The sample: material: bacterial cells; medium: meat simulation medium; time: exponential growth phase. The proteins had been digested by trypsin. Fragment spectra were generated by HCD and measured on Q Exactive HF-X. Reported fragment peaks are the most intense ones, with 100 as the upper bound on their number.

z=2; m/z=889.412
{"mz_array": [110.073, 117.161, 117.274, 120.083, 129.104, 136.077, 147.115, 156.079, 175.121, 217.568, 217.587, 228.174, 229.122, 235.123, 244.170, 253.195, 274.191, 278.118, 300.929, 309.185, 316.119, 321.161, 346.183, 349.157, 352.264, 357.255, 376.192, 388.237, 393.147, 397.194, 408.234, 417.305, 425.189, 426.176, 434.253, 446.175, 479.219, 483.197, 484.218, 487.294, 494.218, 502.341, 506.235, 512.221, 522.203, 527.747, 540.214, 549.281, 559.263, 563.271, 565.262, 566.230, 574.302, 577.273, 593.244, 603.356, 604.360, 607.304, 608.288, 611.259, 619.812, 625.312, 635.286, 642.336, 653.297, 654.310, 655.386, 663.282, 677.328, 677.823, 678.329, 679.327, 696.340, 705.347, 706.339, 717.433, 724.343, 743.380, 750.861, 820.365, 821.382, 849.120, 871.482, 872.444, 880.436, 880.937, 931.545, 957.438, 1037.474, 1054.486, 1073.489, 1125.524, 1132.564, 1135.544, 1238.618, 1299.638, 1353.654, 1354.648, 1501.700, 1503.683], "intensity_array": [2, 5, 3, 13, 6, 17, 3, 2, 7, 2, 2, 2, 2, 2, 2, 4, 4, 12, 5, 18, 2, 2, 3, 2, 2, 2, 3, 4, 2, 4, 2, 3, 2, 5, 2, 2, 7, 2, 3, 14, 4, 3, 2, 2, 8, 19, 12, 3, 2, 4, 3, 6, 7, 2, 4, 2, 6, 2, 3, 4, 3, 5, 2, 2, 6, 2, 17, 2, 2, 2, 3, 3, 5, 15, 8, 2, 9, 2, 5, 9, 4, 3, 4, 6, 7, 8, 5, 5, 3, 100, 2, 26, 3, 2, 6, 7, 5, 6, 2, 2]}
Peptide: GGYFDLAPHDMGENVR
Chance of being right: 99%
Modifications: none
Chemical formula: C77H112N22O25S
Theoretical neutral mass: 1776.7890 Da
Share of listed intensity explained: 61%
Backbone bonds with an ion: 12 of 15
Explained peaks: 110.073: imm. H, 120.083: imm. F, 136.077: imm. Y, 175.121: y(1), 229.122: internal-DL, 235.123: internal-PH, 274.191: y(2), 278.118: b(3), 376.192: internal-FDL, 388.237: y(3), 397.194: a(4), 425.189: b(4), 479.219: y(8)++, 483.197: internal-GYFD, 512.221: a(5), 522.203: b(5)-H2O, 527.747: y(9)++, 540.214: b(5), 563.271: y(10)++, 574.302: y(5), 619.812: y(11)++, 635.286: b(6)-H2O, 653.297: b(6), 677.328: y(12)++, 677.823: y(12)++ iso1, 678.329: y(12)++ iso2, 696.340: a(7), 705.347: y(6), 706.339: b(7)-H2O, 724.343: b(7), 750.861: y(13)++, 820.365: y(7), 821.382: b(8), 957.438: y(8), 1037.474: y(9)-NH3, 1054.486: y(9), 1073.489: b(10), 1125.524: y(10), 1238.618: y(11), 1353.654: y(12), 1354.648: y(12) iso1